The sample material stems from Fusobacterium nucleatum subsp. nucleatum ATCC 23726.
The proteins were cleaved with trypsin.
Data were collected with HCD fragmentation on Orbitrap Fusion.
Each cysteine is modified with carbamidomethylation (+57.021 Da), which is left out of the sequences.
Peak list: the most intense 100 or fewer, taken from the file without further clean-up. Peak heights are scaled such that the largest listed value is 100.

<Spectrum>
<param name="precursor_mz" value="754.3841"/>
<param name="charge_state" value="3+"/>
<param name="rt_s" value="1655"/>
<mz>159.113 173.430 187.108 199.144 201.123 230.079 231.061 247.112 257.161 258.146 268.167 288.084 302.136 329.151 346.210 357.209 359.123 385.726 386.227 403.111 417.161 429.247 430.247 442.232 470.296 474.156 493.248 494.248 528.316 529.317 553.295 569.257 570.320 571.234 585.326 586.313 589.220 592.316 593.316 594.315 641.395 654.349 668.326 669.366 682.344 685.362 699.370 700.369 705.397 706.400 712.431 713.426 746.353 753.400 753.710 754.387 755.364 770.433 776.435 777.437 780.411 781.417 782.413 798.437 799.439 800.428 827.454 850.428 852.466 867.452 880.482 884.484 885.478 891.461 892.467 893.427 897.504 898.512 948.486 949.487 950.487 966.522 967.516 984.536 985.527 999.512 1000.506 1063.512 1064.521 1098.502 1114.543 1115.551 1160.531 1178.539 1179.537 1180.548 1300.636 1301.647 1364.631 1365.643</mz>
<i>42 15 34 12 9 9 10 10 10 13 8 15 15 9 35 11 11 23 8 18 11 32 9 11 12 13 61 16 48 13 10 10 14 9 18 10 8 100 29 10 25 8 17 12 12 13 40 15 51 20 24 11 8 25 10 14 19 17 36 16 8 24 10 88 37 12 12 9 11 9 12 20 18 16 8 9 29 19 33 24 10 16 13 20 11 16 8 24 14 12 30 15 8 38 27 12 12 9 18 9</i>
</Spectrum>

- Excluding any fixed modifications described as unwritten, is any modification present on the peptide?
  Affirmative: oxidation on M18.

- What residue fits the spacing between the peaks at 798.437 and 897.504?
  Peak-to-peak difference 99.067; matches valine (V), residue mass 99.068.

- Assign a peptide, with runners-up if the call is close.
  LDKLDNVVSVDDGDAIVM[Oxidation]AQK
Probability: 0.99

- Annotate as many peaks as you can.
  346.210: y_3, 493.248: y_4, 592.316: y_5, 705.397: y_6, 776.435: y_7, 891.461: y_8, 948.486: y_9, 1063.512: y_10, 1178.539: y_11, 1364.631: y_13, 357.209: b_3, 470.296: b_4, 585.326: b_5, 699.370: b_6, 798.437: b_7, 897.504: b_8, 984.536: b_9, 257.161: y_2-H2O, 258.146: y_2-NH3, 429.247: y_4-CH4SO, 528.316: y_5-CH4SO, 641.395: y_6-CH4SO, 712.431: y_7-CH4SO, 884.484: y_9-CH4SO, 999.512: y_10-CH4SO, 1114.543: y_11-CH4SO, 1160.531: y_11-H2O, 1300.636: y_13-CH4SO, 682.344: b_6-NH3, 781.417: b_7-NH3, 880.482: b_8-NH3, 966.522: b_9-H2O, 201.123: a_2, 754.387: prec³⁺, 159.113: internal VS-CO, 187.108: internal VS, 199.144: internal VV, 230.079: internal DN, 231.061: internal DD, 247.112: internal VM[Oxidation], 288.084: internal DDG, 302.136: internal SVD, 359.123: internal DGDA, 403.111: internal DDGD, 417.161: internal SVDD, 442.232: internal LDNV, 430.247: y_4-CH4SO M+1, 494.248: y_4 M+1, 529.317: y_5-CH4SO M+1, 593.316: y_5 M+1, 594.315: y_5 M+2, 700.369: b_6 M+1, 706.400: y_6 M+1, 777.437: y_7 M+1, 799.439: b_7 M+1, 892.467: y_8 M+1, 898.512: b_8 M+1, 949.487: y_9 M+1, 950.487: y_9 M+2, 1064.521: y_10 M+1, 1115.551: y_11-CH4SO M+1, 1179.537: y_11 M+1, 1180.548: y_11 M+2, 1301.647: y_13-CH4SO M+1, 1365.643: y_13 M+1

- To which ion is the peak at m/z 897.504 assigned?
  Ion: b_8. m/z: 897.504. Corresponds to the first 8 residues (LDKLDNVV), charge 1+.

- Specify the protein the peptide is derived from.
  Pyridoxal-phosphate dependent protein (srpG2, D5RAF5), residues 241 to 261.

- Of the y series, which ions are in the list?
  y3, y4, y5, y6, y7, y8, y9, y10, y11 and y13.